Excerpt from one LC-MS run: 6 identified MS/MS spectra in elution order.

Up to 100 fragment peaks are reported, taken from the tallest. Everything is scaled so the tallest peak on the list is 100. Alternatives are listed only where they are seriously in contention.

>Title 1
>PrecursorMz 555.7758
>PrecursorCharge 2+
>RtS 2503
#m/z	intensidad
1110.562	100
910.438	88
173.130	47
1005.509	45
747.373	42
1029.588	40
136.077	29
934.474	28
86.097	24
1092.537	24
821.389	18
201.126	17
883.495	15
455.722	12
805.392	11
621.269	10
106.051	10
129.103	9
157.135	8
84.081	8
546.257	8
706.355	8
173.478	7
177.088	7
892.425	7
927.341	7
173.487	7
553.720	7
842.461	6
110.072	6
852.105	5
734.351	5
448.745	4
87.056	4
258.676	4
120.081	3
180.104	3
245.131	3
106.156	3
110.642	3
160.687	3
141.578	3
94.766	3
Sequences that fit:
- SLYGERDIAS, probability 95%
Cleavages seen: 6 of 9
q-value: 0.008
Species: Homo sapiens
Peak annotations: y1 = 106.051, y2 = 177.088, y7 = 747.373, y8 = 910.438, y8^2 = 455.722, b2 = 201.126, b6 = 706.355, b7 = 821.389, b8 = 934.474, b9 = 1005.509, y8-H2O = 892.425, a2 = 173.130, precursor = 1110.562, immonium L/I = 86.097, immonium Y = 136.077

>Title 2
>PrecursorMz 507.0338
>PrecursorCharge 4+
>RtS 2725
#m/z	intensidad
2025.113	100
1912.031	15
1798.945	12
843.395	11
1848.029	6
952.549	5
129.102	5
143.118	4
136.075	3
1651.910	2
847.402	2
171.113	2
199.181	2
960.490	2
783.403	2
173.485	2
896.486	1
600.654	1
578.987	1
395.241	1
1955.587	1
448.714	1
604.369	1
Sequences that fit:
- LLM[+15.9949]ERLSVDYGKKSKLE, probability 90%
Cleavages seen: 5 of 16
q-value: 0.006
Peak annotations: y5 = 604.369, y8 = 952.549, y14 = 1651.910, y15 = 1798.945, y16 = 1912.031, y16-CH4SO = 1848.029, a2 = 199.181, precursor = 2025.113, immonium Y = 136.075

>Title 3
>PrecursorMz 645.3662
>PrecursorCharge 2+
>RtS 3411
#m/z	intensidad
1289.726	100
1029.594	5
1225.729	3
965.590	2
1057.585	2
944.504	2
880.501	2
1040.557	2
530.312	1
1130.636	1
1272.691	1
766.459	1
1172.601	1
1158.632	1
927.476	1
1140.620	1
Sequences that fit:
- RIM[+15.9949]LKGDNITL, probability 90%
Cleavages seen: 4 of 10
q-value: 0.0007
Species: Homo sapiens
Peak annotations: b4 = 530.312, b8 = 944.504, b9 = 1057.585, b10 = 1158.632, b7-CH4SO = 766.459, b8-CH4SO = 880.501, b8-NH3 = 927.476, b9-NH3 = 1040.557, b10-H2O = 1140.620, a9 = 1029.594, a10 = 1130.636, precursor = 1289.726

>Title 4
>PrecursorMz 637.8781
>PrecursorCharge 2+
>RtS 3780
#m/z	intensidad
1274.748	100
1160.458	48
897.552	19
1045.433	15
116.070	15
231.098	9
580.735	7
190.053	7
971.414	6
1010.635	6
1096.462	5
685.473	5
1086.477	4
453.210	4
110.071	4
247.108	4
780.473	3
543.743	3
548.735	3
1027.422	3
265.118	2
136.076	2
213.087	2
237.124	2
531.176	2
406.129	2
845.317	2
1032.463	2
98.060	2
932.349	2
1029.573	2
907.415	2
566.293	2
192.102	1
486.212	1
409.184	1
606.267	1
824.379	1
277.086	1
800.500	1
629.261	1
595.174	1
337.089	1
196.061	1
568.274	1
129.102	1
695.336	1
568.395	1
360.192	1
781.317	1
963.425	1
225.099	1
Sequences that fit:
- YTLPDGRIIKV, probability 90%
Cleavages seen: 5 of 10
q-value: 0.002
Species: Homo sapiens
Peak annotations: y6 = 685.473, y7 = 800.500, y8 = 897.552, y9 = 1010.635, b2 = 265.118, b9 = 1029.573, b2-H2O = 247.108, b3-H2O = 360.192, a2 = 237.124, precursor = 1274.748, immonium Y = 136.076

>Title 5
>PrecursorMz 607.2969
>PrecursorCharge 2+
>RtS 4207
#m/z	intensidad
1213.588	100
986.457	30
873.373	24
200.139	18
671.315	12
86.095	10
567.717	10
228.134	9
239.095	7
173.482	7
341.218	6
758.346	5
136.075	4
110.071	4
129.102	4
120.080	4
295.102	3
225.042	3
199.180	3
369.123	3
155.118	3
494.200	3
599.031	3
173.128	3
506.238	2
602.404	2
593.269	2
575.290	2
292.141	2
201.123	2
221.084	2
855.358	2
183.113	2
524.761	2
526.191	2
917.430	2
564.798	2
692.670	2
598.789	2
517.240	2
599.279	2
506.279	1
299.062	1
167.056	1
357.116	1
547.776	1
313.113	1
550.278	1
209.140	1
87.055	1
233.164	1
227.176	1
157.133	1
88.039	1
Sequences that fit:
- NLIDSPGHVDF, probability 99%
Cleavages seen: 7 of 10
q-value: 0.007
Peak annotations: y4 = 517.240, y6 = 671.315, y7 = 758.346, y8 = 873.373, y9 = 986.457, y10^2 = 550.278, b2 = 228.134, b3 = 341.218, b10^2 = 524.761, y8-H2O = 855.358, a1 = 87.055, a2 = 200.139, precursor-NH3^2 = 598.789, precursor = 1213.588, int LI-CO = 199.180, int LI = 227.176, int PGH = 292.141, int PGHVD = 506.238, immonium L/I = 86.095, immonium D = 88.039, immonium H = 110.071, immonium F = 120.080

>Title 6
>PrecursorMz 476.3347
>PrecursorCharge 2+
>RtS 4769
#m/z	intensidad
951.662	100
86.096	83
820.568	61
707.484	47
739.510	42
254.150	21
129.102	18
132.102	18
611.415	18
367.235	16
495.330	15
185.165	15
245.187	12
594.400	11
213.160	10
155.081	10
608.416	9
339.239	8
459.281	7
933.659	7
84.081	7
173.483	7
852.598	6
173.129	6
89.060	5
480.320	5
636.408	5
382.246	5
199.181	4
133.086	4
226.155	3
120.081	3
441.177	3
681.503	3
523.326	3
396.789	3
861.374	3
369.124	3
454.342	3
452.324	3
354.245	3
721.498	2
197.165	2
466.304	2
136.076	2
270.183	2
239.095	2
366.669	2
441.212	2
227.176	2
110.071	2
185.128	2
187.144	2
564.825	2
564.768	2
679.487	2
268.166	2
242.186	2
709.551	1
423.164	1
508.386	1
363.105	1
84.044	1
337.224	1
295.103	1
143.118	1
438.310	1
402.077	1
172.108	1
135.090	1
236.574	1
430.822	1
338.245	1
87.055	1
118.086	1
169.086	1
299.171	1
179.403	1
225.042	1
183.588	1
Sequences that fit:
- VLKPGVLLI, probability 99%
Cleavages seen: 8 of 8
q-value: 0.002
Peak annotations: y1 = 132.102, y2 = 245.187, y6 = 611.415, y7 = 739.510, y8 = 852.598, b2 = 213.160, b4 = 438.310, b5 = 495.330, b6 = 594.400, b7 = 707.484, b7^2 = 354.245, b8 = 820.568, y2-H2O = 227.176, a2 = 185.165, a7 = 679.487, precursor = 951.662, int PG = 155.081, int KP = 226.155, int LK = 242.186, int PGV = 254.150, int GVL = 270.183, int LKP = 339.239, int PGVL = 367.235, int KPGV = 382.246, int PGVLL = 480.320, immonium K-NH3 = 84.081, immonium L/I = 86.096

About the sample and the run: Taxonomy: Homo sapiens. Sample details: run type: fraction series; strain: SK-N-MC expressing HLA-A*02:01; material: cells; health: Ewing sarcoma; treatment: untreated; extract: HLA class I peptides (bb7.2 immunoprecipitation); fraction: 3. Protease treatment was omitted before the peptides were measured. The mass spectrometer used for acquisition was Orbitrap Fusion.